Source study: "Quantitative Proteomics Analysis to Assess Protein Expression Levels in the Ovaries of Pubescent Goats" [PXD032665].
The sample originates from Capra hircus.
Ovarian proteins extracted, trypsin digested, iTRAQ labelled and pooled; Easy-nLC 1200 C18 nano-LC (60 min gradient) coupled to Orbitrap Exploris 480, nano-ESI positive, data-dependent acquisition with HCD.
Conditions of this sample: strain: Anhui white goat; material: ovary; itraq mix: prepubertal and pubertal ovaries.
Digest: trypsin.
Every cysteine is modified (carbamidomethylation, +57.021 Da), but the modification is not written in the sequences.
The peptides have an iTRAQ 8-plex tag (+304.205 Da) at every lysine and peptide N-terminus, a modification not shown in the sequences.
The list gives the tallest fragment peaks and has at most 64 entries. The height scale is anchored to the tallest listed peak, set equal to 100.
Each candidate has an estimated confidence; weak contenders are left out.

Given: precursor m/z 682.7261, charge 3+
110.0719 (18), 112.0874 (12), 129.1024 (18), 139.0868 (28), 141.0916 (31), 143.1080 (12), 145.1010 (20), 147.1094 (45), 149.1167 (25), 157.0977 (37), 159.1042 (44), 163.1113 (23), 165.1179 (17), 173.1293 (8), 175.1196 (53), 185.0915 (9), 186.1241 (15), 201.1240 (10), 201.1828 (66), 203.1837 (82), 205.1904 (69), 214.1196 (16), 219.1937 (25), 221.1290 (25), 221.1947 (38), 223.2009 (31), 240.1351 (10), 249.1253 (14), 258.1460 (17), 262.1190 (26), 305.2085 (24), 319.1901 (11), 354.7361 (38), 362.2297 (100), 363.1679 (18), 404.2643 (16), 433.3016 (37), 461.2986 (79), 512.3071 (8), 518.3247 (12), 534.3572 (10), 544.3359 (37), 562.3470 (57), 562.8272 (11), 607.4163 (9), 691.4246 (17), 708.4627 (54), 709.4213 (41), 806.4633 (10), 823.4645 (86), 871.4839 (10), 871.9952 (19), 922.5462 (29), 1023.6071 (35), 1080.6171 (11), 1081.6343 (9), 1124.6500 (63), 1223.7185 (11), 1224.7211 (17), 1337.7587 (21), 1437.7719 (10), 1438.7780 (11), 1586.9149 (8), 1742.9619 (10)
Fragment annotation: 112.0874 imm(R-NH3), 173.1293 internal-VT-CO, 175.1196 y1, 186.1241 internal-NV-CO, 201.1240 internal-VT, 214.1196 internal-NV, 262.1190 internal-FN, 305.2085 whole tag, 354.7361 y3++, 362.2297 b1, 433.3016 a2, 461.2986 b2, 512.3071 y6++, 534.3572 a3, 544.3359 b3-H2O, 562.3470 b3, 562.8272 y7++, 607.4163 y2, 708.4627 y3, 709.4213 b4, 806.4633 y4-NH3, 823.4645 b5, 922.5462 y5, 1023.6071 y6, 1124.6500 y7, 1223.7185 y8, 1337.7587 y9
Best hit: GVTFNVTTVDTKR
Probability: 99%
Modified residues: only the fixed ones | Precursor mass error: -8.1 ppm | Bond coverage: 11 of 12 | Protein match: Chloride intracellular channel protein (CLIC1, A0A452FXD6) | Residues: 38-50 | Measured neutral mass: 2045.156 Da